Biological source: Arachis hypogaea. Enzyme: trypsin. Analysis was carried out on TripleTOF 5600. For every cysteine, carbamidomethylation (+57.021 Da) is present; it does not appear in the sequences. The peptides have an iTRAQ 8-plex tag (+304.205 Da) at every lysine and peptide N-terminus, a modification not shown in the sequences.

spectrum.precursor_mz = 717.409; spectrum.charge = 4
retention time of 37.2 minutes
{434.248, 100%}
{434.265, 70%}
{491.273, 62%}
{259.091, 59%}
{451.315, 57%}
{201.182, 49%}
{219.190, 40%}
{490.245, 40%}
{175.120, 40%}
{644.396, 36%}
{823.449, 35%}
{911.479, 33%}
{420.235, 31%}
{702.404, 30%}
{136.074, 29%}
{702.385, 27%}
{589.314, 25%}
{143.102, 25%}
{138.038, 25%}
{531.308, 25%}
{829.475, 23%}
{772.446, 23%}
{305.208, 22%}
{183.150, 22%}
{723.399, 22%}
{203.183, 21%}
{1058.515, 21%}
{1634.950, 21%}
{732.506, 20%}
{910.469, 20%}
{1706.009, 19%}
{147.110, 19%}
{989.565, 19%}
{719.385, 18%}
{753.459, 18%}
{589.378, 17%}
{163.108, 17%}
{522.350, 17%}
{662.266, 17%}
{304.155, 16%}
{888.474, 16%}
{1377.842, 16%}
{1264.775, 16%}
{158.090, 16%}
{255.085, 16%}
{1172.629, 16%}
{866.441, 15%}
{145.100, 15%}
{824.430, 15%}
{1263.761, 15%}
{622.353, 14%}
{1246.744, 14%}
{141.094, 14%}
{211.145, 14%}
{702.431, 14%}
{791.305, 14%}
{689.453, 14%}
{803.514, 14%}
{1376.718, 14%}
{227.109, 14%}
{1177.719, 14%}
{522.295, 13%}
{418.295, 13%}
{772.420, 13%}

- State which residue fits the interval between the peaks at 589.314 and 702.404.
  Measured gap 113.090 versus residue mass 113.084: a match to leucine or isoleucine (L/I).

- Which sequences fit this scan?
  {"KTPIESLQEATATSVLVPSMR": 0.99}

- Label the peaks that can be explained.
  [(175.120, "y1"), (490.245, "y4"), (589.314, "y5"), (702.404, "y6"), (989.565, "y9"), (1177.719, "b5"), (589.378, "b5 2+"), (1264.775, "b6"), (1377.842, "b7"), (753.459, "b8 2+"), (1634.950, "b9"), (1706.009, "b10"), (158.090, "y1-NH3"), (1246.744, "b6-H2O")]